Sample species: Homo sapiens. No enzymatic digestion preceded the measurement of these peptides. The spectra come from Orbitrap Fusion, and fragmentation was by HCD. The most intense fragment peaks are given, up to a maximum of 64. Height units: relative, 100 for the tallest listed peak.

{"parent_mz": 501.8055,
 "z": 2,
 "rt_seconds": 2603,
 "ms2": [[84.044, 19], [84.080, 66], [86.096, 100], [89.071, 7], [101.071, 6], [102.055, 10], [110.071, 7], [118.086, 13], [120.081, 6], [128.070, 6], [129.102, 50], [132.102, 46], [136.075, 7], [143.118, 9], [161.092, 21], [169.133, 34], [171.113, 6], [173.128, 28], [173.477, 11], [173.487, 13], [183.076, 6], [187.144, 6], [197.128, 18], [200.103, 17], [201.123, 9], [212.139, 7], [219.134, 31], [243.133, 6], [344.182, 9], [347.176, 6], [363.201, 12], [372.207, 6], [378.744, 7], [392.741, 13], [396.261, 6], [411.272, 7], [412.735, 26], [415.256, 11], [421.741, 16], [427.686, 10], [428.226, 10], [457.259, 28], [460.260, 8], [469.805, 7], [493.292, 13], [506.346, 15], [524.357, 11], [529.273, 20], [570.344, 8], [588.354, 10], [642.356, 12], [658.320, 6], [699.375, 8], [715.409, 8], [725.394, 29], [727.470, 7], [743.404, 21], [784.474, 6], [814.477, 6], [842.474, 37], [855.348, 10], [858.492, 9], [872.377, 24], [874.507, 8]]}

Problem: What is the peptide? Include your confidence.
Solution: KM(ox)AKIPVSL
Confidence: 0.99

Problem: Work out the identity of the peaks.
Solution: 84.080 = Imm-K-NH3, 86.096 = Imm-L/I, 132.102 = y1, 201.123 = y2-H2O, 212.139 = b2-CH4SO, 219.134 = y2, 347.176 = b3, 392.741 = b7++, 411.272 = b4-CH4SO, 415.256 = y4, 457.259 = b4-H2O, 460.260 = internal M(ox)AKI, 469.805 = prec-CH4SO++, 493.292 = prec-NH3++, 524.357 = b5-CH4SO, 570.344 = b5-H2O, 588.354 = b5, 727.470 = y7, 784.474 = b7, 874.507 = y8

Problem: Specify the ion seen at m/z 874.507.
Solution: The m/z 874.507 peak is y8, meaning the last 8 residues (MAKIPVSL), charge 1+.

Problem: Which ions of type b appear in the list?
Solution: b3, b5 and b7.